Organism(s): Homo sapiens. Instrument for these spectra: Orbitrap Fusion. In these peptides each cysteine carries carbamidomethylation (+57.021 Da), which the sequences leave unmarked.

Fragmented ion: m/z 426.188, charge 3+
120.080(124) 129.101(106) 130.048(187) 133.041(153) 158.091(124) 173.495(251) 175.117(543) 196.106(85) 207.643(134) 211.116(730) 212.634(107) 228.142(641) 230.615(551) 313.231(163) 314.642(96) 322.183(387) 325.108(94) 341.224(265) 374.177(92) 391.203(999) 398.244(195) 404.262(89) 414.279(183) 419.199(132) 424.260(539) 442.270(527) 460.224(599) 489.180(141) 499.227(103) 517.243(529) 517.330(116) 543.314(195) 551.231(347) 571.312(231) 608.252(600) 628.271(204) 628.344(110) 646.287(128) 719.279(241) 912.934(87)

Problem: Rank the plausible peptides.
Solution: ARLTEGCS[+79.9663]FR, probability 0.99

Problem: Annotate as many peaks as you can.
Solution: 120.08 (imm(F)) | 133.04 (imm(C(cam))) | 158.09 (y1-NH3) | 175.12 (y1) | 196.11 (y3-H3PO4++) | 211.12 (b2-NH3) | 212.63 (b4-H2O++) | 228.14 (b2) | 313.23 (a3) | 322.18 (y2) | 325.11 (y4++) | 341.22 (b3) | 391.20 (y3-H3PO4) | 414.28 (a4) | 424.26 (b4-H2O) | 442.27 (b4) | 489.18 (y3) | 543.31 (a5) | 551.23 (y4-H3PO4) | 571.31 (b5) | 608.25 (y5-H3PO4)

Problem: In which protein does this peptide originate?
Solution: Small ribosomal subunit protein eS27 (RPS27, P42677), residues 71 to 80; number of other genes with the same peptide: 1.